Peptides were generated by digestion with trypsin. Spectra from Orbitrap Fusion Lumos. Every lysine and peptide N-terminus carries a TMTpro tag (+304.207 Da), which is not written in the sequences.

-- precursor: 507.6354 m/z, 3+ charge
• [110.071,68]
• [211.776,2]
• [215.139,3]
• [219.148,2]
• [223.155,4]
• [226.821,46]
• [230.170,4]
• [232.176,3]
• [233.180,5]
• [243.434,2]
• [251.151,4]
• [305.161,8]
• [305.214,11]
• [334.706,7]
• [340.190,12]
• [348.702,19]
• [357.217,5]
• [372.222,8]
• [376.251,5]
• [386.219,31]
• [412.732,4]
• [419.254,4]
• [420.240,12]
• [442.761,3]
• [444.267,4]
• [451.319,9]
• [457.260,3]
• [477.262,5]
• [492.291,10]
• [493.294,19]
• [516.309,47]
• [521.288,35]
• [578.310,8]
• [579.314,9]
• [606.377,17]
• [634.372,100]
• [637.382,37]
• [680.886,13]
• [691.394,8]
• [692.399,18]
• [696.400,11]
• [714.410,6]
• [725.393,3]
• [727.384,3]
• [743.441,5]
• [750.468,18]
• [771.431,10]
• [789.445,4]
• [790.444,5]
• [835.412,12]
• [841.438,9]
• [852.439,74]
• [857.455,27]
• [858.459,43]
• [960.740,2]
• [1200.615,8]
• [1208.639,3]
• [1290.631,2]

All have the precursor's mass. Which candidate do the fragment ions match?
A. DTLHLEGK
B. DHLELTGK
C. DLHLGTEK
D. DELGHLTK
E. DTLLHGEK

A.

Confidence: 0.99
Peak annotations:
y1	451.319
y3	637.382
y4	750.468
y5^2	444.267
b1	420.240
b2	521.288
b3	634.372
b4	771.431
b4^2	386.219
b5^2	442.761
y6-NH3^2	492.291
a2	493.294
a3	606.377
int. TL	215.139
int. LH-CO	223.155
int. LH	251.151
immonium H	110.071
tag ion	305.214